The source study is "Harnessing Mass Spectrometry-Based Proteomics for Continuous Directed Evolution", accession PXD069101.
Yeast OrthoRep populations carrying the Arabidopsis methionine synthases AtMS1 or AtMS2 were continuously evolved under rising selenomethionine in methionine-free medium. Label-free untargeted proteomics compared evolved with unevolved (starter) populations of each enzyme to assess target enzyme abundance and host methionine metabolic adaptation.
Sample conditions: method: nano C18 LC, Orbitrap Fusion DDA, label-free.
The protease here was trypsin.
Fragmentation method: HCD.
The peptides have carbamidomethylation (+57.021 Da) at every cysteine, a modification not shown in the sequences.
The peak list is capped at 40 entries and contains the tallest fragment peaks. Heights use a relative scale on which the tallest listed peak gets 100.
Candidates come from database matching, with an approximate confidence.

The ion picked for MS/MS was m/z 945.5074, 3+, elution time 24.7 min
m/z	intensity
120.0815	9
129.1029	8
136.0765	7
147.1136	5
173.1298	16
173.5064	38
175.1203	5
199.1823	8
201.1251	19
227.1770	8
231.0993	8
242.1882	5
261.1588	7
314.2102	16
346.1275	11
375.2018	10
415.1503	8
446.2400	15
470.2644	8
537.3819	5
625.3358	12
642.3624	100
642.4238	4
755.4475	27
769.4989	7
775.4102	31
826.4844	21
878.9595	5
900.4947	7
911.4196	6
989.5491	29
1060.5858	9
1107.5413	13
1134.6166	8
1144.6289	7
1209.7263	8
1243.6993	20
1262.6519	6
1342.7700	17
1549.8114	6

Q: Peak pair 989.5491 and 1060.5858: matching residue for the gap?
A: The spacing comes out at 71.0367. That corresponds to alanine (A), residue mass 71.0371.

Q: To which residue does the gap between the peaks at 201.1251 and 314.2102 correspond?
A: The gap comes to 113.0851. The residue that fits is leucine or isoleucine (L/I), residue mass 113.0841.

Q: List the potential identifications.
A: SIIFDTEKPIVVTEDSAYAIPVANNK
Est. probability: 0.99

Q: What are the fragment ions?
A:
  120.08 immonium F
  129.10 y1-H2O
  136.08 immonium Y
  147.11 y1
  173.13 a2
  199.18 II-CO internal
  201.13 b2
  227.18 II internal
  231.10 TE internal
  261.16 y2
  314.21 b3
  346.13 DTE internal
  375.20 y3
  446.24 y4
  625.34 y6-NH3
  642.36 y6
  755.45 y7
  826.48 y8
  878.96 b16-H2O++
  989.55 y9
  1060.59 y10
  1144.63 b10
  1243.70 b11
  1262.65 y12
  1342.77 b12

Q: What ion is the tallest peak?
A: Ion: y6. m/z: 642.3624. Corresponds to the last 6 residues (PVANNK), charge 1+.

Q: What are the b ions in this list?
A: b2, b3, b10, b11 and b12.

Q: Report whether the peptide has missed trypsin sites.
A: No missed sites.